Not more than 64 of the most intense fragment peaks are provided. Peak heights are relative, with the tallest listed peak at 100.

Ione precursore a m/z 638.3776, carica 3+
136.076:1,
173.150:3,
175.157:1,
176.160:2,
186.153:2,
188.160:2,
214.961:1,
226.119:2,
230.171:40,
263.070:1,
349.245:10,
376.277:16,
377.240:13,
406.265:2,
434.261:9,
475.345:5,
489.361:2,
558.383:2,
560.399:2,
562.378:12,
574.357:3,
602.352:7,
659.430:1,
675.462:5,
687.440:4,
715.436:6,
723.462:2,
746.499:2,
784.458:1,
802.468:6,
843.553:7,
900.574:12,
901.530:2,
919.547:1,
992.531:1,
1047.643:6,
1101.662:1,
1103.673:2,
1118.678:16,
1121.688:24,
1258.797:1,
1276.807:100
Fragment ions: [(136.076, "Imm-Y"), (230.171, "intact tag"), (376.277, "y1"), (489.361, "y2"), (558.383, "b3"), (560.399, "y3"), (659.430, "b4"), (723.462, "y4"), (992.531, "b7")]
Interpretation: [TMT6plex]-KTVTAM[Oxidation]DVVYALK[TMT6plex]
Certainty: tentative
Competing matches: K[TMT6plex]TVTAM[Oxidation]DVVYALK[TMT6plex], speculative
These differ only in where the modification sits.
Measured neutral mass: 1912.111 Da

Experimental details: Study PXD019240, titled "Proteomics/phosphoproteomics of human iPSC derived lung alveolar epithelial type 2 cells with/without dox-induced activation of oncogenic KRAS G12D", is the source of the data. Sample organism: Homo sapiens. Protease used: trypsin. MS instrument: Q Exactive HF-X. Fragments with a clear isotope pattern were recalculated as singly charged ions.